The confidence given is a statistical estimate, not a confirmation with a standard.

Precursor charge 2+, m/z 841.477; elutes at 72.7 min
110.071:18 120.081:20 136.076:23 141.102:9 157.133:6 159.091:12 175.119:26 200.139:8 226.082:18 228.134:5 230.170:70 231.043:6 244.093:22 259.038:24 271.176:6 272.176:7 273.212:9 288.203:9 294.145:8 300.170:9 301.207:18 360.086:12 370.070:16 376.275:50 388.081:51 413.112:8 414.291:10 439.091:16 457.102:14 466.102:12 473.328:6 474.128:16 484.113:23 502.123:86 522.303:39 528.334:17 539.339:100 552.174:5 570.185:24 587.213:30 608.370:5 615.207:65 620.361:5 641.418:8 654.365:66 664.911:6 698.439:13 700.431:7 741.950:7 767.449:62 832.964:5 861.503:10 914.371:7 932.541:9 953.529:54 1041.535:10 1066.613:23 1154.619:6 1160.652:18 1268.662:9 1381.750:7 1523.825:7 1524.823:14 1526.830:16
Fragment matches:
175.119 → y1
288.203 → y2
522.303 → y4
1041.535 → y9
1154.619 → y10
1268.662 → y11
1381.750 → y12
301.207 → b1
414.291 → b2
528.334 → b3
641.418 → b4
698.439 → b5
861.503 → b6
932.541 → b7
1160.652 → b9
271.176 → y2-NH3
273.212 → a1
832.964 → precursor-NH3++
136.076 → imm. Y
230.170 → intact tag
Candidate: (tmt)-ALNLGYALDYALR
Confidence in the match: firm, 99%
Elemental formula: C75[13C]4H125N18[15N]O21; Monoisotopic mass: 1680.9402 Da; Matched intensity: 25%; Backbone bonds with an ion: 10 of 12; Source protein: Collagen alpha-3(VI) chain (Col6a3, E9PWQ3); Protein's organism: Mus musculus; Measured neutral mass: 1680.939 Da

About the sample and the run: The sample was prepared from Mus musculus. The protein sample was treated with trypsin for digestion. Which instrument and fragmentation? Orbitrap Exploris 240 and HCD.